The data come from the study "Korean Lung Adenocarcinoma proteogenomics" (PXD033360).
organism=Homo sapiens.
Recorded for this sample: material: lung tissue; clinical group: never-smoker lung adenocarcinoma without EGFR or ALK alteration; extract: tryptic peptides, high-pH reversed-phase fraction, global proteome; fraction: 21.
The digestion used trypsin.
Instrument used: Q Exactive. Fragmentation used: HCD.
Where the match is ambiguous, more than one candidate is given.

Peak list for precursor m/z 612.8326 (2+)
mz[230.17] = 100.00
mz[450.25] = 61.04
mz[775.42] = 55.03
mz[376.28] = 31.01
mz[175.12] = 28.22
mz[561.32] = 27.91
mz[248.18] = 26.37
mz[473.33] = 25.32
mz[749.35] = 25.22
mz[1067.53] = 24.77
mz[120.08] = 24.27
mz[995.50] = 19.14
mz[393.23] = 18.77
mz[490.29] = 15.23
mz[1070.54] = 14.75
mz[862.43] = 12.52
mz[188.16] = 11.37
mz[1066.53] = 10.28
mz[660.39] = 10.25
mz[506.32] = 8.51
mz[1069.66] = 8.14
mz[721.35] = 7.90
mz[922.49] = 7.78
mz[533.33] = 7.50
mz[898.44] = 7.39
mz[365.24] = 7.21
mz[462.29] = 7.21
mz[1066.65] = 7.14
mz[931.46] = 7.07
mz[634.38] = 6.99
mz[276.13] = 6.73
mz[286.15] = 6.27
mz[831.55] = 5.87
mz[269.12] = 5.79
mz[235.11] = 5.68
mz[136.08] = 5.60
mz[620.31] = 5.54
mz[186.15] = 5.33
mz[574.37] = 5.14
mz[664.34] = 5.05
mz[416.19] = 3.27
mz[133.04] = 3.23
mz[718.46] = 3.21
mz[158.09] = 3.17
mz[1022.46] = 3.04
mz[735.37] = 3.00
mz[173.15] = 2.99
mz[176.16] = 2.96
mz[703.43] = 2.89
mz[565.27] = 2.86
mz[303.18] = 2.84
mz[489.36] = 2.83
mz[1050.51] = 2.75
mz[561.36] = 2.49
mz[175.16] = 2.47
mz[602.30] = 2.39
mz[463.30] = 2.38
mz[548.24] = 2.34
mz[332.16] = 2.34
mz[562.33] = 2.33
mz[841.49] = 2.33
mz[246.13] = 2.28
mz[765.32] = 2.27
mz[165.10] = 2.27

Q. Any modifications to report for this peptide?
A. Yes. Reportable: a TMT 6/10/11-plex tag on the N-terminus.

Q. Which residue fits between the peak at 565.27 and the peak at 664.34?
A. Spacing 99.07 -> valine (V), residue mass 99.07.

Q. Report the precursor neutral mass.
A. The calculation (m/z − 1.00728) × 2 returns 1223.651 Da.

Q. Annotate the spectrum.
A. 175.12 [y1+] | 303.18 [y2+] | 450.25 [y3+] | 565.27 [y4+] | 664.34 [y5+] | 735.37 [y6+] | 898.44 [y7+] | 490.29 [b2+] | 561.32 [b3+] | 660.39 [b4+] | 775.42 [b5+] | 922.49 [b6+] | 158.09 [y1-NH3+] | 286.15 [y2-NH3+] | 548.24 [y4-NH3+] | 462.29 [a2+] | 533.33 [a3+] | 120.08 [imm. F] | 136.08 [imm. Y] | 230.17 [intact tag]

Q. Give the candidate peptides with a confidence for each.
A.
#1 [TMT6plex]-PYAVDFQR | very strong, 99%

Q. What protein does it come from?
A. 1,4-alpha-glucan-branching enzyme (GBE1, Q04446), residues 40 to 47.

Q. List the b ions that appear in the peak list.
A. b2, b3, b4, b5 and b6.

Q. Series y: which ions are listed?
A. y1, y2, y3, y4, y5, y6 and y7.

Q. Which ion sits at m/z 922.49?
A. The ion at m/z 922.49 is b6+, corresponding to the first 6 residues (PYAVDF), charge 1+.